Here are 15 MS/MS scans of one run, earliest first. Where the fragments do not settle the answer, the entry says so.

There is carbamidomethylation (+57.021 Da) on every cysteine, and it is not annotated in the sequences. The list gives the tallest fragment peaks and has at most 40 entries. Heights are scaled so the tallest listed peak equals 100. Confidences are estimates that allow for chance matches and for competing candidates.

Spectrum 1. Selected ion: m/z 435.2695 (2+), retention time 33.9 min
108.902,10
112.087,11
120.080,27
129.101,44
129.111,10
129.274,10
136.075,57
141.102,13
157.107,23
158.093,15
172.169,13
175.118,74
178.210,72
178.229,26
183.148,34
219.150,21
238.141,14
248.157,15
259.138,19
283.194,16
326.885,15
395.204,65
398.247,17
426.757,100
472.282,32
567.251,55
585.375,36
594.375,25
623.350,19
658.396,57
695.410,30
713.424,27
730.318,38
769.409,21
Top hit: RQLPVTR (0.95)
Peak annotations:
426.757,precursor-NH3²⁺
175.118,y1
585.375,y5
472.282,y4
695.410,b6
713.424,y6
594.375,b5
157.107,y1-H2O
259.138,y2-NH3
398.247,b3
248.157,b4²⁺
158.093,y1-NH3
112.087,imm. R-NH3
129.111,a1

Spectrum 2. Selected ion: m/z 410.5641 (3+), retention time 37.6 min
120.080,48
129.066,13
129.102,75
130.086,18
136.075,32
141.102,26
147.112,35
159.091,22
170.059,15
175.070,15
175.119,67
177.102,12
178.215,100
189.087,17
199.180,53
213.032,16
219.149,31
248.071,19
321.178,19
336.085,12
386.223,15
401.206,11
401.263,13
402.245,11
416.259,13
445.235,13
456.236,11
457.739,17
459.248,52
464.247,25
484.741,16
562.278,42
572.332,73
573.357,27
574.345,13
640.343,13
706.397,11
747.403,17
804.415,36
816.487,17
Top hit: no peptide assigned

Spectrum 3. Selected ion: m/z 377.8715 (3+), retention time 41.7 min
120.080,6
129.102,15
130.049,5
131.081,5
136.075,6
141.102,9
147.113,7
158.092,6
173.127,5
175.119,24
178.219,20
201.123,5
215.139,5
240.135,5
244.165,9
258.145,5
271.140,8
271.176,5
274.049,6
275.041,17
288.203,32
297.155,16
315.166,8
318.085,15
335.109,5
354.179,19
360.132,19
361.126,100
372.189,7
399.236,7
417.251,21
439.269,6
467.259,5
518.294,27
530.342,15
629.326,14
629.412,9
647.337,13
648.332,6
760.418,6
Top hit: EK[GG]IETELR (0.99)
Peak annotations:
288.203,y2
518.294,y4
175.119,y1
417.251,y3
354.179,b2-H2O
629.326,y5-H2O
647.337,y5
315.166,y5-H2O²⁺
372.189,b2
399.236,y3-H2O
158.092,y1-NH3
760.418,y6
467.259,b3-H2O
271.176,y2-NH3

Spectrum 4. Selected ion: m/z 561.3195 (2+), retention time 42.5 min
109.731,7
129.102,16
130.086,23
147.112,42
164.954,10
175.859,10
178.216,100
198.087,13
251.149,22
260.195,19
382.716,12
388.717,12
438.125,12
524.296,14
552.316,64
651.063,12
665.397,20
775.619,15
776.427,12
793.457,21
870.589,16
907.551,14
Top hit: QSIQK[GG]YIK (0.95)
Peak annotations:
552.316,precursor-H2O²⁺
147.112,y1
130.086,y1-NH3
793.457,y5
665.397,y4
260.195,y2
129.102,y1-H2O
198.087,b2-H2O
388.717,y5-NH3²⁺
776.427,y5-NH3

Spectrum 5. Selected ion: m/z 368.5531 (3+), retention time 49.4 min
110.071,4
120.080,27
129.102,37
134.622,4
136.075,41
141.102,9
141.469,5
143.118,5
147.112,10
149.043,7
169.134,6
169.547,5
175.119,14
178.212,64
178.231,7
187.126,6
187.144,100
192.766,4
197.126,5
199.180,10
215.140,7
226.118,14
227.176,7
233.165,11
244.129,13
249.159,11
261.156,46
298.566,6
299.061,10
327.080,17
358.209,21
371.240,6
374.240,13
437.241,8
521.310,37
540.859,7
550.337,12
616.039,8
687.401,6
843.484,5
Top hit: ELNILFLNK (0.75)
Peak annotations:
261.156,y2
521.310,y4
129.102,y1-H2O
120.080,imm. F
244.129,y2-NH3
374.240,y3
147.112,y1
215.140,a2

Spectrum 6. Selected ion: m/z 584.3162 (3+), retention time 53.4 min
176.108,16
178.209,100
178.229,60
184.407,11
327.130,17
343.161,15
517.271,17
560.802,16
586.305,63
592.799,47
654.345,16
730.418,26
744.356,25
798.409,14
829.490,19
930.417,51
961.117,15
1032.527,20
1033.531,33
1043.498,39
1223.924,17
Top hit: unknown

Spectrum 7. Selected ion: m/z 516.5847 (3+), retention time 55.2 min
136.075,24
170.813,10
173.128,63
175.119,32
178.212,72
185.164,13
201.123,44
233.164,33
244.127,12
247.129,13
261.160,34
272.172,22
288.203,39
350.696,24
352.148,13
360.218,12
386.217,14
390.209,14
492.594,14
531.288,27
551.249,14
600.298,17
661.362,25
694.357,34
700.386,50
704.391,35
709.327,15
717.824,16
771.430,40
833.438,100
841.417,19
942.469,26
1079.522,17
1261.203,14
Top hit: not identified

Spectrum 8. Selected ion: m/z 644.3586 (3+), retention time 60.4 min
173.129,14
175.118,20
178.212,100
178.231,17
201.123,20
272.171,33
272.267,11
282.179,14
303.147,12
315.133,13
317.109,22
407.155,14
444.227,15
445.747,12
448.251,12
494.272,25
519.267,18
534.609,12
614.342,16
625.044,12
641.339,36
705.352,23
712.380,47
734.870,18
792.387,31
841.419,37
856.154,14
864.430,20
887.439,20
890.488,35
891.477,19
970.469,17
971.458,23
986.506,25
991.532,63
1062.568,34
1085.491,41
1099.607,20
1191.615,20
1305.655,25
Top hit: no confident match

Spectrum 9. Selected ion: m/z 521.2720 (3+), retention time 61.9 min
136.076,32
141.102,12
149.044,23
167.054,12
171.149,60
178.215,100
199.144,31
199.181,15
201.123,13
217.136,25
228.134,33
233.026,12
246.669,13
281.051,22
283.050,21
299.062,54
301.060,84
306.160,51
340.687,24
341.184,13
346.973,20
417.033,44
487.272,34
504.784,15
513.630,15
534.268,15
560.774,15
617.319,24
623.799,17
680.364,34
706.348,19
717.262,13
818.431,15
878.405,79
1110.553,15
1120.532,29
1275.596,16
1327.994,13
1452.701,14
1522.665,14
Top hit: no reliable match

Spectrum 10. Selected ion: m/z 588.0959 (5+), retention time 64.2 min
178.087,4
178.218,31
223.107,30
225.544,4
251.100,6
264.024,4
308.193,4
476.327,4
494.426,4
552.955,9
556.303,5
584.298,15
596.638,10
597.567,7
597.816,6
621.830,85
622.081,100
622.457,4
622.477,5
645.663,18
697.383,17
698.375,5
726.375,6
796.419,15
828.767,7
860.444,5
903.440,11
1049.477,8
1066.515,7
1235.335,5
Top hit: not identified

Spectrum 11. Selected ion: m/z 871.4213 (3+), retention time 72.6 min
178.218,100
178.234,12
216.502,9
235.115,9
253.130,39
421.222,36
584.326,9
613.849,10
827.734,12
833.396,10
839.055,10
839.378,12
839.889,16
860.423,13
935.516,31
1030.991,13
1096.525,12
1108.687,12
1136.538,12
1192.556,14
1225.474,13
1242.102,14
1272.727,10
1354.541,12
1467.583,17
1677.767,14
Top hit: not identified

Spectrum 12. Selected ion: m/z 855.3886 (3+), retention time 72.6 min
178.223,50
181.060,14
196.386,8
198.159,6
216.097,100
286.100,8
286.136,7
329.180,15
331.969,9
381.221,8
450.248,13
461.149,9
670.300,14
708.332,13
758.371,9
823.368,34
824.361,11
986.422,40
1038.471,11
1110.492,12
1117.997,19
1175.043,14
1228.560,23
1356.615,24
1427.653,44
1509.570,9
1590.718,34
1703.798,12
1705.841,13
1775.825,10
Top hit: unidentified

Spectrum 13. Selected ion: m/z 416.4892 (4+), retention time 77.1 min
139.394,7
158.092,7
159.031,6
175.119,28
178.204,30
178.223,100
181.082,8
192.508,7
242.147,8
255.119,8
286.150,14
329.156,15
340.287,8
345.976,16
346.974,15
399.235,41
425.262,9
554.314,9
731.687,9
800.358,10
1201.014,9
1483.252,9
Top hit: unknown

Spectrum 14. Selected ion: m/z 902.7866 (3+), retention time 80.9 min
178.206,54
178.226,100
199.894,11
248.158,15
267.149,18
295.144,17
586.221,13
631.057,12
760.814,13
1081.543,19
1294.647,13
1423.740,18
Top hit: FFEAVGVTYGNVQTLSDK[GG]SAMVTK (0.60)
Peak annotations:
267.149,a2
295.144,b2
248.158,y2
1294.647,y11

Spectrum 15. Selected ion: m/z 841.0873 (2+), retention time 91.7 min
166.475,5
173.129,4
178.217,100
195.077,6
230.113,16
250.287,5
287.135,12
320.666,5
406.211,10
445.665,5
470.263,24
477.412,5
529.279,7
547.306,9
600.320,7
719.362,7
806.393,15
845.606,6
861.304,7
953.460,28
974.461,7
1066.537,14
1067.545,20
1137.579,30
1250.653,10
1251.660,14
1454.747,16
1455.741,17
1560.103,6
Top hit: unknown

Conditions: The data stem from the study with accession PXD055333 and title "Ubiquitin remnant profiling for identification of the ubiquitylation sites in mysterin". Source organism: Homo sapiens. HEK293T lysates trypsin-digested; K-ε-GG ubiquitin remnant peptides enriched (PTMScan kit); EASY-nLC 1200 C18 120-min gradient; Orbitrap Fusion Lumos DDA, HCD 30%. The sample: strain: HEK293T; material: cells; genotype: mysterin wild type overexpression; extract: K-ε-GG ubiquitin remnant peptide enrichment. The proteins underwent trypsin digestion. Note that the data were acquired on Orbitrap Fusion Lumos with HCD fragmentation.